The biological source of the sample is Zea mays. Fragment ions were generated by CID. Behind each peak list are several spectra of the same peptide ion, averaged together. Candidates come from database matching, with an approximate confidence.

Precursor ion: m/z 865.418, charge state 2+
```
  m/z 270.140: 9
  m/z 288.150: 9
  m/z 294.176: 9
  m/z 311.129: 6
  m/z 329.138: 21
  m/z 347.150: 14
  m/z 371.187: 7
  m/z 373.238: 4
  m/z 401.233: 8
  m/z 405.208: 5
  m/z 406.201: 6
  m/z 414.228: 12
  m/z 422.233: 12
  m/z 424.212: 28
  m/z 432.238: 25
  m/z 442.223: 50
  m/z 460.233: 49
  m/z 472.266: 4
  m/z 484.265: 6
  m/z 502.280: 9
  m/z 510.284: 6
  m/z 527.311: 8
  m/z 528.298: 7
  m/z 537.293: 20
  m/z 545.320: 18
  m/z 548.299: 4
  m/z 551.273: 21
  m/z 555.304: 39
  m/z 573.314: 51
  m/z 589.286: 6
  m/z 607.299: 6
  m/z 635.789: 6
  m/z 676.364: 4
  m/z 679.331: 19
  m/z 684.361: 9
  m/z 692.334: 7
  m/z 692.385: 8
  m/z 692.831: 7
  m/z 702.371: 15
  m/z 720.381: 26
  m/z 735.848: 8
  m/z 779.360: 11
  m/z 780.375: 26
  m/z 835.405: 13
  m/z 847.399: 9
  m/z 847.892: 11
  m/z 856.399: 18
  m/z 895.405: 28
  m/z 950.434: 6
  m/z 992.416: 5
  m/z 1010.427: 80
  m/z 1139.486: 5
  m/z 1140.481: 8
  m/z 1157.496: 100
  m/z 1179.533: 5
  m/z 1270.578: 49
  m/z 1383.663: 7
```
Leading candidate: ATSSLLFDDTQEQFK
P(correct): 0.99
Mods: none | Elemental formula: C76H116N18O28 | Explained intensity: 81%
Interpreted peaks: {"int(SSL-H2O)": 270.140, "int(SSL)": 288.150, "y2": 294.176, "b4-H2O": 329.138, "b4": 347.150, "int(SSLL)": 401.233, "y3-NH3": 405.208, "y3": 422.233, "a5": 432.238, "b5-H2O": 442.223, "b5": 460.233, "a6": 545.320, "y4": 551.273, "b6-H2O": 555.304, "b6": 573.314, "y10++": 635.789, "y5": 679.331, "y11++": 692.334, "a7": 692.385, "y11++ M+1": 692.831, "b7-H2O": 702.371, "b7": 720.381, "y12++": 735.848, "y13++": 779.360, "y6": 780.375, "b8": 835.405, "parent-H2O++": 856.399, "y7": 895.405, "b9": 950.434, "y8-H2O": 992.416, "y8": 1010.427, "y9-H2O": 1139.486, "y9": 1157.496, "b11": 1179.533, "y10": 1270.578, "y11": 1383.663}